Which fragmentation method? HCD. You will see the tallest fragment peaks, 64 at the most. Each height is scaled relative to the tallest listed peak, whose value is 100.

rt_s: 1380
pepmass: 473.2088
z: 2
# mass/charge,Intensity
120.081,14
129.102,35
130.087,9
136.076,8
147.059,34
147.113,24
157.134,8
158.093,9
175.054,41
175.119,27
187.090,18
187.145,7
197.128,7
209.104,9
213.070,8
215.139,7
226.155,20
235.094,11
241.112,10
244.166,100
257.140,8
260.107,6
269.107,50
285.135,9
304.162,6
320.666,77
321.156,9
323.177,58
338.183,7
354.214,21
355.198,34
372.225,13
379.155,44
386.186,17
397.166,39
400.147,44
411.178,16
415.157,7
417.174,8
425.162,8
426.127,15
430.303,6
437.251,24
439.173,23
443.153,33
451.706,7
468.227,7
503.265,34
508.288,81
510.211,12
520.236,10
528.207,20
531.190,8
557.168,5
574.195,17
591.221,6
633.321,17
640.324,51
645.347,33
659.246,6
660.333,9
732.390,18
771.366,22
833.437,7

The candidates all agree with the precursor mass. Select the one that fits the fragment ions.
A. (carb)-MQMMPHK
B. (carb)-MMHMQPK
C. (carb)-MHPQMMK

Selected: B, (carb)-MMHMQPK. Matched b and y fragment ions: 4 for A, 11 for B and 4 for C.

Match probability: 99%
Annotation:
m/z 244.166: y2+
m/z 320.666: y5++
m/z 640.324: y5+
m/z 400.147: internal MHM
m/z 175.054: b1+
m/z 397.166: internal HMQ
m/z 129.102: y1-H2O+
m/z 147.059: a1+
m/z 503.265: y4+
m/z 355.198: y3-NH3+
m/z 443.153: b3+
m/z 147.113: y1+
m/z 771.366: y6+
m/z 354.214: y3-H2O+
m/z 226.155: y2-H2O+
m/z 528.207: internal MHMQ
m/z 386.186: y6++
m/z 574.195: b4+
m/z 372.225: y3+
m/z 130.087: y1-NH3+
m/z 415.157: a3+